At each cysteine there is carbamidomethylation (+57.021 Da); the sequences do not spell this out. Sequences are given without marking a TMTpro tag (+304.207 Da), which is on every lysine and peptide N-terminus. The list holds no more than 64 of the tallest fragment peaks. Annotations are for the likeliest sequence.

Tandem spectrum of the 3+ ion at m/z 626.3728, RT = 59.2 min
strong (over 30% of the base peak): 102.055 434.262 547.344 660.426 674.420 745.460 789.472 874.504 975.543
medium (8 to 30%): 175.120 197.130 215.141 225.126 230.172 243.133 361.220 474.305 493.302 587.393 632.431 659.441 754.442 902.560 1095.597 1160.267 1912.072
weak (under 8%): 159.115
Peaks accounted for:
- 175.120: y1
- 361.220: y3
- 474.305: y4
- 587.393: y5
- 674.420: y6
- 745.460: y7
- 874.504: y8
- 975.543: y9
- 434.262: b1
- 547.344: b2
- 660.426: b3
- 789.472: b4
- 902.560: b5
- 632.431: a3
- 197.130: internal-LT-H2O
- 215.141: internal-LT
- 225.126: internal-IE-H2O
- 243.133: internal-IE
- 102.055: imm(E)
Possible identities:
1. ELIELTEASLLSVR | 0.99
Chemical formula: C77[13C]7H146N18[15N]2O27; Precursor mass error: +6.6 ppm; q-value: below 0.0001; From protein: Zinc finger CCCH-type with G patch domain-containing protein (Zgpat, Q8VDM1); Position in protein: 45-58; Order not fixed by the main ion series: S12-V13

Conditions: The sample is from Mus musculus. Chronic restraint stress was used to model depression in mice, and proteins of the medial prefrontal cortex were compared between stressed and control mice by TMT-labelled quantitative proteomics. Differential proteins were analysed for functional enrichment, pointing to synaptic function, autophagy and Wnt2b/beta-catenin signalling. Sample conditions: material: medial prefrontal cortex. Digested with trypsin. Acquisition was done on Orbitrap Fusion Lumos.